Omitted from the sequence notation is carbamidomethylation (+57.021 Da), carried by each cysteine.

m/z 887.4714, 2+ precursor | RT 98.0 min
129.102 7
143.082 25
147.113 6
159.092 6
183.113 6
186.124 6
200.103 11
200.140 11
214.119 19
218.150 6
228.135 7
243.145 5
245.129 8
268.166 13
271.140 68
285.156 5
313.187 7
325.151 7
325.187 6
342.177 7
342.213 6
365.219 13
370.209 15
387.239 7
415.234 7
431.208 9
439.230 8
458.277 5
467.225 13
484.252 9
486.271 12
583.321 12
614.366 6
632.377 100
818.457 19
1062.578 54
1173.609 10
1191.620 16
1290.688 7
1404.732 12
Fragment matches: y6 at 632.377 | b3 at 271.140 | y9 at 1062.578 | b2 at 143.082 | VN internal at 214.119 | y7 at 818.457 | y10 at 1191.620 | b4 at 370.209 | PGL internal at 268.166 | y3 at 365.219 | b5-NH3 at 467.225 | y12 at 1404.732 | b6 at 583.321 | PGLFA internal at 486.271 | AQ internal at 200.103 | y2-H2O at 200.140 | y10-H2O at 1173.609 | b5 at 484.252 | PFW internal at 431.208 | PF internal at 245.129 | y11 at 1290.688 | QVN internal at 342.177 | PGLF internal at 415.234 | y1-H2O at 129.102 | QV internal at 228.135 | VNV internal at 313.187 | immonium W at 159.092 | y2 at 218.150 | a4 at 342.213 | y1 at 147.113 | VN-CO internal at 186.124 | a3 at 243.145
Candidate: AAQVNVEPFWPGLFAK
Confidence: 0.99
Next best: -
Mods: none
Monoisotopic mass: 1772.9250 Da
Precursor error: +1.8 ppm
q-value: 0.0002
Stretches of unproven order: P8-F9, P11-L13

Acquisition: Protein digestion was performed with trypsin. Run on Q Exactive.